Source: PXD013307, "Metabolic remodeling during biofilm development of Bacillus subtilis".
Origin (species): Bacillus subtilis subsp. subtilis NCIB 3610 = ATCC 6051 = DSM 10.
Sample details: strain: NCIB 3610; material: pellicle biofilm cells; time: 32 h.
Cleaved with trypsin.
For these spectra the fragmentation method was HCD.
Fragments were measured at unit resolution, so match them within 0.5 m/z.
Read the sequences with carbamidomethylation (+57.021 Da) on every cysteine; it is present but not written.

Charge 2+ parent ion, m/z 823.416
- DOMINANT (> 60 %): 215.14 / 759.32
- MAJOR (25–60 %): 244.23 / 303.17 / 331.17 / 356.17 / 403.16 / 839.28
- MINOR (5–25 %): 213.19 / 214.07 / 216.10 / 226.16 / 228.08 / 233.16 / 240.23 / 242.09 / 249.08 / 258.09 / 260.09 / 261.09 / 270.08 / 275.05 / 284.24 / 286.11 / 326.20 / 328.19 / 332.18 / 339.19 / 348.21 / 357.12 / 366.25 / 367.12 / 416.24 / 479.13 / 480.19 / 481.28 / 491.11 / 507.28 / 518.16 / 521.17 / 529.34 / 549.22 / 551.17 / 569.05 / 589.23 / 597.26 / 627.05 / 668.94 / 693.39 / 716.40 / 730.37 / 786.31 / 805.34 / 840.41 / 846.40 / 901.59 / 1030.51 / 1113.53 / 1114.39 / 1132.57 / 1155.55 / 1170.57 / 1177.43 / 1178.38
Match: NLQIM[Oxidation]EDEQLIQR, high, 99%
Mods: oxidation on M5
Chemical formula: C68H116N20O25S
Cleavages seen: 9 of 12
Protein: Uncharacterized aminotransferase YhxA (yhxA, P33189)
Protein positions: 333-345
Protein's organism: Bacillus subtilis
Observed mass: 1644.817 Da
Order taken from the database: N1-L2, E8-Q9, Q12-R13
Identified fragments:
- b2+, 228.08
- y2-NH3+, 286.11
- y2+, 303.17
- a3+, 328.19
- b3-NH3+, 339.19
- b3+, 356.17
- y3+, 416.24
- y4+, 529.34
- y9++, 589.23
- y6+, 786.31
- y7+, 901.59
- y8+, 1030.51
- y9+, 1177.43
- y9+ 13C, 1178.38